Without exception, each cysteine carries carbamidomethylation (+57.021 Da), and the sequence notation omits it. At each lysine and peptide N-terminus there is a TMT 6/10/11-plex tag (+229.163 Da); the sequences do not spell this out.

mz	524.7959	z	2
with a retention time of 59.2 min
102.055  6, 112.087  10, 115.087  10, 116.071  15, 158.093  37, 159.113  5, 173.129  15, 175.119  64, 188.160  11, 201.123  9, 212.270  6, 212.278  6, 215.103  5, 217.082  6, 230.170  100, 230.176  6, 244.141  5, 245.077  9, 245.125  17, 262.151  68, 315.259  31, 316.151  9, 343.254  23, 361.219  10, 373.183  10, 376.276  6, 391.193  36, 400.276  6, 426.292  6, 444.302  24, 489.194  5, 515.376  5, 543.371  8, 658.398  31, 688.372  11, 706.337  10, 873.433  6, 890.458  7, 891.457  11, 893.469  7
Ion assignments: y1 at 175.119 | y2 at 262.151 | y3 at 391.193 | y6 at 706.337 | b1 at 343.254 | b2 at 444.302 | b3 at 543.371 | b4 at 658.398 | y1-NH3 at 158.093 | y2-H2O at 244.141 | y2-NH3 at 245.125 | y3-H2O at 373.183 | y4-NH3 at 489.194 | b2-H2O at 426.292 | a1 at 315.259 | a3 at 515.376 | internal TV-CO at 173.129 | internal TV at 201.123 | internal VD at 215.103 | internal ES at 217.082 | internal DE at 245.077 | internal TVD at 316.151 | E immonium at 102.055 | R-NH3 immonium at 112.087 | intact tag at 230.170
Rank 1: ITVDESR, 99%
Elemental formula: C41[13C]4H78N11[15N]O16
Theoretical neutral mass: 1047.5763 Da
Precursor error: +0.9 ppm
Intensity explained: 82%
Neutral mass: 1047.577 Da

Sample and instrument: Sample organism: Drosophila melanogaster. Recorded for this sample: material: whole embryos; time: 3-5 h after egg laying (post-MZT); extract: iPOND streptavidin pull-down of EdU-labelled nascent chromatin; multiplexed conditions: EdU pulse and thymidine chase replicates. Proteolytic enzyme: trypsin. Precursors were fragmented using HCD.